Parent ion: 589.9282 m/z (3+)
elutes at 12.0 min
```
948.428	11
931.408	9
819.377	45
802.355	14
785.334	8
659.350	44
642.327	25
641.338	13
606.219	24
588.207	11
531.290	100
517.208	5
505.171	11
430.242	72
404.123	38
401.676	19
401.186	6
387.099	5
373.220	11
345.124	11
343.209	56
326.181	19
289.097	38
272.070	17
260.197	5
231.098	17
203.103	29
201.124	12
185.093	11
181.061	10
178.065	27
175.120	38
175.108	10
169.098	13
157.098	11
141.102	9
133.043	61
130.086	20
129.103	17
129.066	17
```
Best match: TTC(+57.02)QDITEC(+57.02)QTSPAR, probability 0.99
Modified residues: carbamidomethylation on C3 and carbamidomethylation on C9
Formula: C68H114N22O29S2
Calculated monoisotopic mass: 1766.7563 Da
From protein: Fibulin-2 (Fbln2, P37889)
Residues: 1108-1122
Protein's organism: Mus musculus
Residues whose order the peaks leave open: C3-D5, I6-T7, P13-A14
Fragment matches:
175.120: y1
343.209: y3
430.242: y4
531.290: y5
659.350: y6
819.377: y7
948.428: y8
203.103: b2
606.219: b5
326.181: y3-NH3
641.338: y6-H2O
642.327: y6-NH3
401.186: y7-H2O^2
401.676: y7-NH3^2
931.408: y8-NH3
185.093: b2-H2O
345.124: b3-H2O
588.207: b5-H2O
175.108: a2
141.102: PA-CO internal
169.098: PA internal
231.098: TE internal
289.097: C(+57.02)Q internal
404.123: C(+57.02)QD internal
505.171: TC(+57.02)QD internal
517.208: C(+57.02)QDI internal
133.043: immonium C(cam)

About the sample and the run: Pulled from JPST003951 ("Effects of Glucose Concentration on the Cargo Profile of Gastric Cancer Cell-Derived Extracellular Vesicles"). Organism of origin: Mus musculus. Experimental condition: strain: GAN-KP gastric cancer cells; material: extracellular vesicles from conditioned medium. Enzyme: trypsin. Spectrometer: Q Exactive.